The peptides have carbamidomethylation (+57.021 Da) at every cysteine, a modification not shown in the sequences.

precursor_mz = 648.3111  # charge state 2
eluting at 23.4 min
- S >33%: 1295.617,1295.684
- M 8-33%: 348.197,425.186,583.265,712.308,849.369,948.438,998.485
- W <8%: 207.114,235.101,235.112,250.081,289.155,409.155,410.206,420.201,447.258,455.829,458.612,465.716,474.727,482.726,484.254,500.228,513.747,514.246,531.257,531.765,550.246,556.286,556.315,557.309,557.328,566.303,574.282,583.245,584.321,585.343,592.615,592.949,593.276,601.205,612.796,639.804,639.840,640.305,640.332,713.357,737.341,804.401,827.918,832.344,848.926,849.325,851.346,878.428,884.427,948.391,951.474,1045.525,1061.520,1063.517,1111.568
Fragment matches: 420.201 [y3]; 583.265 [y4]; 712.308 [y5]; 849.369 [y6]; 425.186 [y6 2+]; 948.438 [y7]; 474.727 [y7 2+]; 1061.520 [y8]; 531.257 [y8 2+]; 612.796 [y9 2+]; 235.112 [b2]; 348.197 [b3]; 447.258 [b4]; 584.321 [b5]; 713.357 [b6]; 832.344 [y6-NH3]; 465.716 [y7-H2O 2+]; 566.303 [b5-H2O]; 207.114 [a2]; 639.804 [prec-NH3 2+]; 1295.617 [prec]; 409.155 [int YMN]
First choice: AYLVHEYMNR - 99%
Molecular formula: C58H86N16O16S | Monoisotopic mass: 1294.6128 Da | Mass error: -4.0 ppm | Intensity explained: 64% | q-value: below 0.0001 | Protein match: S-adenosylmethionine-dependent methyltransferase (CCNA_03449, A0A0H3CDB0) | Residues the ladder does not order: M8-R10

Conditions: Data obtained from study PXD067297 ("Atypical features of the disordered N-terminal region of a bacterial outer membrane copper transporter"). Sample organism: Caulobacter vibrioides NA1000. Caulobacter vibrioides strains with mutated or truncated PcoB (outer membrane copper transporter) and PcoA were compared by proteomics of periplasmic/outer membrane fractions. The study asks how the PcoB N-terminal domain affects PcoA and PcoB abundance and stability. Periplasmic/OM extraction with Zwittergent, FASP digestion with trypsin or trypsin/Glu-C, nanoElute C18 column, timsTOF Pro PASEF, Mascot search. Conditions of this sample: strain: NA1000; medium: PYE. The peptides come from proteins digested with trypsin. Spectra from timsTOF Pro.